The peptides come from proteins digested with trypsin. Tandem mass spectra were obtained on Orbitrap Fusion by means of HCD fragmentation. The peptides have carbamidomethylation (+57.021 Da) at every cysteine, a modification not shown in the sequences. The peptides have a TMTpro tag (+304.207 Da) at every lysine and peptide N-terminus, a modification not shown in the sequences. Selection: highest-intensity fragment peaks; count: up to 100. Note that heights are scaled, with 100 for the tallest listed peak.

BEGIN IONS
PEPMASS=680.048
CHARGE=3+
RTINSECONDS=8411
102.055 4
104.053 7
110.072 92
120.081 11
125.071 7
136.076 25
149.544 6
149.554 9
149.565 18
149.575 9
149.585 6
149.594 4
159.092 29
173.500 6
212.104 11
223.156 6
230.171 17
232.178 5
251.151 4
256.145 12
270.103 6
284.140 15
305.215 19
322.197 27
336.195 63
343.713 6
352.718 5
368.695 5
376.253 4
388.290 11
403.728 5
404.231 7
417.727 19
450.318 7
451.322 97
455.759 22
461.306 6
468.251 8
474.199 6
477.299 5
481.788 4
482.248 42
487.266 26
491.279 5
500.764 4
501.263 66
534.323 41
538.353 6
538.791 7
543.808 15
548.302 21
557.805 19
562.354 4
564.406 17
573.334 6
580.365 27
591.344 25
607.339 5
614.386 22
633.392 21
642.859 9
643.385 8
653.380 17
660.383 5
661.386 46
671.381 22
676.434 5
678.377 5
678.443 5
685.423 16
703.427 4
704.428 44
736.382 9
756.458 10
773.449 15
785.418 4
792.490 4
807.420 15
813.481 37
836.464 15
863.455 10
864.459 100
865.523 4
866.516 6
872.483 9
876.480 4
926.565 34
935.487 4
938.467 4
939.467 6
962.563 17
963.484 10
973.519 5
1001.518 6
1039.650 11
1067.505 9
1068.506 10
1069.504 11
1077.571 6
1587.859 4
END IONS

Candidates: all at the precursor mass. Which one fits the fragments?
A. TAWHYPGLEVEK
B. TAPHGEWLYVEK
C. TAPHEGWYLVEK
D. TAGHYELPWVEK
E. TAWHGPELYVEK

It is D, TAGHYELPWVEK. In terms of matched b and y ions, the counts are 5 for A, 3 for B, 3 for C, 12 for D and 4 for E.

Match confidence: near certain
Ions assigned:
imm E: 102.055
imm H: 110.072
imm Y: 136.076
imm W: 159.092
cleaved tag: 305.215
b4++: 336.195
b5++: 417.727
y1: 451.322
b2: 477.299
y5++: 481.788
b6++: 482.248
b3: 534.323
b7++: 538.791
y2-H2O: 562.354
y2: 580.365
a4: 643.385
b4: 671.381
y5: 962.563
b6: 963.484
Apparently also in the isolation window: AGGTLCHILGAAYK/3 at m/z 680.72, with b4 591.344, y2 614.386, y3 685.423, b5 704.428, y4 756.458, y5 813.481, b6 864.459, y6 926.565, b7 1001.518, y7 1039.650